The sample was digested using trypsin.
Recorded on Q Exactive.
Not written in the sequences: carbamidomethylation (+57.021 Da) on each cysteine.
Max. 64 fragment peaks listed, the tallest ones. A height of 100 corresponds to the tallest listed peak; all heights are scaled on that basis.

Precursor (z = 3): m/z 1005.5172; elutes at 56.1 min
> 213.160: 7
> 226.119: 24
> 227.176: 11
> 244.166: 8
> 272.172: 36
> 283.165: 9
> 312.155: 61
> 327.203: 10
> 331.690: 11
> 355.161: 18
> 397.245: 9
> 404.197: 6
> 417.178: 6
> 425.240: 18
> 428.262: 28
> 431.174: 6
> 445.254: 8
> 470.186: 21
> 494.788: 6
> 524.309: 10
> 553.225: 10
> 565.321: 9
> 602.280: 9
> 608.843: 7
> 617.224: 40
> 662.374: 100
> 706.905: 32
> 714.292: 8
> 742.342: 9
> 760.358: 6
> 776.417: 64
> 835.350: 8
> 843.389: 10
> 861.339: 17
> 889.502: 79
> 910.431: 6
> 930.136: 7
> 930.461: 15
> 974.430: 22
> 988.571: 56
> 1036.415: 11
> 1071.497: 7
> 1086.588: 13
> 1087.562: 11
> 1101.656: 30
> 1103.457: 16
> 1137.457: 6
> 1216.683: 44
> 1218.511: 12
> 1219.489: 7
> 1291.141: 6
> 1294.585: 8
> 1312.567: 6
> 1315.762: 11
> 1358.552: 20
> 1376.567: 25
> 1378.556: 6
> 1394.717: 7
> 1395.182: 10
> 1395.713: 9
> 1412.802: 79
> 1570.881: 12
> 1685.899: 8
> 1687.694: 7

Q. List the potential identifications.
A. ILPQEDM[+15.9949]PFLEDGTPVDIVLNPHGVPR
ID confidence: 0.99
Other contenders: n/a

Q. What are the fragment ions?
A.
IV internal: 213.160
PQ internal: 226.119
b2: 227.176
y2: 272.172
y5(2+): 283.165
PVD internal: 312.155
VLN internal: 327.203
y6(2+): 331.690
PQE internal: 355.161
PVDI internal: 425.240
y4: 428.262
y8(2+): 445.254
PQED internal: 470.186
y9(2+): 494.788
PVDIV internal: 524.309
y5: 565.321
PFLED internal: 602.280
y11(2+): 608.843
PQEDM[+15.9949] internal: 617.224
y6: 662.374
y13(2+): 706.905
y7: 776.417
b7: 843.389
y8: 889.502
y9: 988.571
y10: 1101.656
y11: 1216.683
y13: 1412.802
y15: 1570.881
y16: 1685.899